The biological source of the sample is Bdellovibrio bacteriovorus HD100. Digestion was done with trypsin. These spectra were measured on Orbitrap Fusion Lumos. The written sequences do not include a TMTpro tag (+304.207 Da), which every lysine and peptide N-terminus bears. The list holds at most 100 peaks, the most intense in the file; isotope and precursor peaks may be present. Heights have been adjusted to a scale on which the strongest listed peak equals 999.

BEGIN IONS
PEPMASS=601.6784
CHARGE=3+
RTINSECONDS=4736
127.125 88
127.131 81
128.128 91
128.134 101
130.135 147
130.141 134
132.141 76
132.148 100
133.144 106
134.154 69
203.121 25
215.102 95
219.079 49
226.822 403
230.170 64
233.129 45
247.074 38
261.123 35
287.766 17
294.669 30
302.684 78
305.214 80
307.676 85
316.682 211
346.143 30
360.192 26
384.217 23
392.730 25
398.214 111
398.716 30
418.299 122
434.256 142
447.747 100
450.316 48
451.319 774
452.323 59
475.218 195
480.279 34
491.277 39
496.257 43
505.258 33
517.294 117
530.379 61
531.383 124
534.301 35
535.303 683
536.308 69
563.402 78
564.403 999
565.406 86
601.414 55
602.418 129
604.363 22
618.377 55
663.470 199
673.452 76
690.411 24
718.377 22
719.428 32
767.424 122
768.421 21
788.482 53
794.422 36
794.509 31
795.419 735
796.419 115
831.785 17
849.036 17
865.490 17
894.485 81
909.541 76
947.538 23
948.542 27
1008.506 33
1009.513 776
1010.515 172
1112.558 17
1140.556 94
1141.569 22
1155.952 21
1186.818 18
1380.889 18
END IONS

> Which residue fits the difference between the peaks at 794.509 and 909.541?
Gap: 115.032 | Match: aspartate (D) | Residue mass: 115.027

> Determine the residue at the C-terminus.
Lysine (K).

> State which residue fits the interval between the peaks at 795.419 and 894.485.
The interval measures 99.066 and matches valine (V), residue mass 99.068.

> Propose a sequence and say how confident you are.
ETPYVDMVLK (99%)

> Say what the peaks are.
564.40 y2, 1009.51 b6, 451.32 y1, 795.42 b4, 535.30 b2, 663.47 y3, 475.22 internal PYVD, 1010.52 b6+i, 130.14 tag reporter, 434.26 b1, 130.14 tag reporter, 767.42 a4, 517.29 b2-H2O, 796.42 b4+i, 133.14 tag reporter, 128.13 tag reporter, 132.15 tag reporter, 215.10 internal VD, 1140.56 b7, 128.13 tag reporter, 127.13 tag reporter, 565.41 y2+i, 894.49 b5, 127.13 tag reporter, 305.21 whole tag, 132.14 tag reporter, 909.54 y5, 134.15 tag reporter, 536.31 b2+i, 452.32 y1+i, 219.08 internal DM-CO, 233.13 internal PY-CO, 247.07 internal DM, 261.12 internal PY, 794.51 y4, 346.14 internal VDM, 360.19 internal PYV, 1141.57 b7+i, 604.36 a3, 768.42 a4+i, 1112.56 a7

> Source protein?
Coproporphyrinogen-III oxidase (hemN, Q6MHT5), residues 78 to 87.

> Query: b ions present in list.
b1, b2, b4, b5, b6 and b7.

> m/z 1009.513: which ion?
m/z 1009.513 corresponds to b6, i.e. the first 6 residues (ETPYVD), charge 1+.